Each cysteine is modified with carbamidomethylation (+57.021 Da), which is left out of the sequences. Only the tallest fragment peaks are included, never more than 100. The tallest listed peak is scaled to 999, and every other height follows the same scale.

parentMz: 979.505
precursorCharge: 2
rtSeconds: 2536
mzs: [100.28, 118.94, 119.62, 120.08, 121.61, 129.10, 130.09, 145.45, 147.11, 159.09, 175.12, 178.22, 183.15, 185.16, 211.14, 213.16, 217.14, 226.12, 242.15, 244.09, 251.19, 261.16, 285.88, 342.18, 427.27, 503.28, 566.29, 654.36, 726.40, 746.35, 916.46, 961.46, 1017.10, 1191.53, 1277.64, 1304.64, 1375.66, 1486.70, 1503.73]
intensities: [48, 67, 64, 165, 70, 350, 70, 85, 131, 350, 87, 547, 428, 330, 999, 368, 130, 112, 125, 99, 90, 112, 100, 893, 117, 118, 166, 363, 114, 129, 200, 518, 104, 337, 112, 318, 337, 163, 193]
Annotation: 147.11: y1, 261.16: y2, 503.28: y4, 746.35: y6, 961.46: y8, 1191.53: y10, 1304.64: y11, 1375.66: y12, 1503.73: y13, 211.14: b2, 342.18: b3, 654.36: b6, 129.10: y1-H2O, 130.09: y1-NH3, 1486.70: y13-NH3, 566.29: b5-NH3, 183.15: a2, 242.15: internal IQ, 244.09: internal NE
Proposed peptides:
1. PLMIQALTESQNEELNK, probability 90%
Modified residues: none; Formula: C83H140N22O30S; Explained intensity: 64%; Bond coverage: 11 of 16; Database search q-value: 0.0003; Measured neutral mass: 1956.995 Da; Residues the ladder does not order: P1-L2, T8-E9, S10-Q11, N12-E13, E14-L15

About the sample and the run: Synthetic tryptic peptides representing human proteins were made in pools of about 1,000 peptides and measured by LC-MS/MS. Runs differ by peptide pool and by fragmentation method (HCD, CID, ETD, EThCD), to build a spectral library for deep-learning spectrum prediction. Experimental condition: run type: standard; material: synthetic tryptic peptide pool. Mass spectrometer: Orbitrap Fusion ETD. Fragmentation method: HCD. Origin: chemical peptide synthesis.